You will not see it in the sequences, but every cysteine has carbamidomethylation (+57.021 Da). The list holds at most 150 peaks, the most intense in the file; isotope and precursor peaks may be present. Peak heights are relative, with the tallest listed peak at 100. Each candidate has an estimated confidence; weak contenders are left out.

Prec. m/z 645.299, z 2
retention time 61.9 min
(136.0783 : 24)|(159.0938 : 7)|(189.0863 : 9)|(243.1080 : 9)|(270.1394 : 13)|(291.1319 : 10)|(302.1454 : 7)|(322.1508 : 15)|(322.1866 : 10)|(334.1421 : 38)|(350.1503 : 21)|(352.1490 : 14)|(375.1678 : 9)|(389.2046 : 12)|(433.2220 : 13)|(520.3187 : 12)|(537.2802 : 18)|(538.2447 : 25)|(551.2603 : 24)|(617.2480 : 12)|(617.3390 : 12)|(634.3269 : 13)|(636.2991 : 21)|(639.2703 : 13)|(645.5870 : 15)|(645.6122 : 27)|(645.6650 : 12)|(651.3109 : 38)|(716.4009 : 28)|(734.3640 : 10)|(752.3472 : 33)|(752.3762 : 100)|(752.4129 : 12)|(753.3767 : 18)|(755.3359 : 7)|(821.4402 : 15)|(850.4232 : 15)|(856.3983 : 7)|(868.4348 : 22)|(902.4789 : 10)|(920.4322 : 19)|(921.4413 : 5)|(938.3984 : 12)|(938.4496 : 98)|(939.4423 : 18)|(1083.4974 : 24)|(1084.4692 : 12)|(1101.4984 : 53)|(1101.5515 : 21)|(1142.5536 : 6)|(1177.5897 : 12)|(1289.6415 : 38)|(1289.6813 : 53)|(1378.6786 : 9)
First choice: STYWTNSQFR - firm, 99%
Chemical formula: C58H80N16O18 | Explained intensity: 53% | Backbone bonds with an ion: 6 of 9 | Protein: Calpain-B (D915_000674, A0A4E0RJT9) | Species: Fasciola hepatica | Order not fixed by the main ion series: S1-T2, S7-Q8, F9-R10
Peaks accounted for: 136.0783 [immonium Y], 159.0938 [immonium W], 189.0863 [b(2)], 322.1866 [y(2)], 334.1421 [b(3)-18], 350.1503 [internal YW], 352.1490 [b(3)], 433.2220 [y(3)-17], 537.2802 [y(4)], 551.2603 [y(8)(2+)], 636.2991 [precursor-18(2+)], 639.2703 [b(5)], 651.3109 [y(5)], 734.3640 [y(6)-18], 752.3762 [y(6)], 753.3767 [y(6) 13C], 920.4322 [y(7)-18], 921.4413 [y(7)-18 13C], 938.4496 [y(7)], 1083.4974 [y(8)-18], 1084.4692 [y(8)-17], 1101.4984 [y(8)]

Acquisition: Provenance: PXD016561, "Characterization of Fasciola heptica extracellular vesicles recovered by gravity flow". Sample organism: Fasciola hepatica. The study characterises the protein cargo of extracellular vesicles released in vitro by adult Fasciola hepatica and isolated by a gravity flow dialysis method, comparing it with vesicles from differential centrifugation, and tests their immunomodulatory effects on murine dendritic cells. The deposited data are a shotgun proteomics identification of the gravity-flow vesicles. The sample: material: extracellular vesicles from excretory-secretory products; time: adult stage, 5 h culture; extract: gravity flow dialysis isolation. Peptides were generated by digestion with trypsin.